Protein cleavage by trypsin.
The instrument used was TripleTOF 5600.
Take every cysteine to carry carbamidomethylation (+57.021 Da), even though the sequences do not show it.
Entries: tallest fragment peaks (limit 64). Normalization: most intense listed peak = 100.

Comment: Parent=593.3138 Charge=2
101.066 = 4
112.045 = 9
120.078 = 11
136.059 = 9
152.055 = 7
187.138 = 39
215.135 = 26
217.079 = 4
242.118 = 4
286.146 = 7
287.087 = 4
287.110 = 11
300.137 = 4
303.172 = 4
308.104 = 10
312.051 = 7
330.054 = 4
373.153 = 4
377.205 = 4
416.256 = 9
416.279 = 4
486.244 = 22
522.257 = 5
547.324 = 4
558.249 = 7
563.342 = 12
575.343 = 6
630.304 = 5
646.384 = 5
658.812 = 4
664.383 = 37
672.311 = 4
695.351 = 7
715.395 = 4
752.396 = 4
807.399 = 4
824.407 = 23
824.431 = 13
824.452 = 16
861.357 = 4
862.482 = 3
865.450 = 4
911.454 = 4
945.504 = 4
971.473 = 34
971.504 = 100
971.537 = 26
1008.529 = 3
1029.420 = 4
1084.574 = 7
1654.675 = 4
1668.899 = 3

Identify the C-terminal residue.
R (arginine).

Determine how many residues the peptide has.
Residue count: 9.

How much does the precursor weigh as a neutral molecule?
1184.613 Da, where the mass equals 2 times (m/z − 1.00728).

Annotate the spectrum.
y2 +QR 303.172 | y3 +L 416.256 | y5 +TF 664.383 | y6 +C 824.407 | y7 +F 971.473 | y7^2 486.244 | y8 +I 1084.574 | b2 +TI 215.135 | y2-NH3 286.146 | immonium F 120.078

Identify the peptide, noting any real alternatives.
TIFCTFLQR [99%]

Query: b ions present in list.
b2.